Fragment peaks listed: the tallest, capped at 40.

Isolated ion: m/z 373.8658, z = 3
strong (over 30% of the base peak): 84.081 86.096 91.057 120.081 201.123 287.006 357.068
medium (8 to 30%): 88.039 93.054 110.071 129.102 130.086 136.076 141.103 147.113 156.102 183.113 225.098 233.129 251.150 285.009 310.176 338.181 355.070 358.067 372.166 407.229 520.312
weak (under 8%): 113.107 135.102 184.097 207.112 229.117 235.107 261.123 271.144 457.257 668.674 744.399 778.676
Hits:
- DLFSHLPYK (prob. 99%)
Modifications: none
Chemical formula: C54H78N12O14
Monoisotopic mass: 1118.5760 Da
Error: -0.4 ppm
Bonds covered: 6 of 8
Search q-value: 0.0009
Precursor neutral mass: 1118.576 Da
Marked peaks: 84.08 imm(K-17); 86.10 imm(L/I); 88.04 a1; 110.07 imm(H); 120.08 imm(F); 129.10 y1-18; 130.09 y1-17; 136.08 imm(Y); 147.11 y1; 201.12 a2; 207.11 int. FS-28; 225.10 int. SH; 229.12 b2; 233.13 int. PY-28; 235.11 int. FS; 251.15 int. HL; 261.12 int. PY; 310.18 y2; 338.18 int. SHL; 372.17 int. FSH; 407.23 y3; 520.31 y4; 744.40 y6

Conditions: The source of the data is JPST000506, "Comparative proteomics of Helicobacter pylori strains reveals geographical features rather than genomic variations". Sample conditions: organism: Helicobacter pylori. Proteins were digested with trypsin.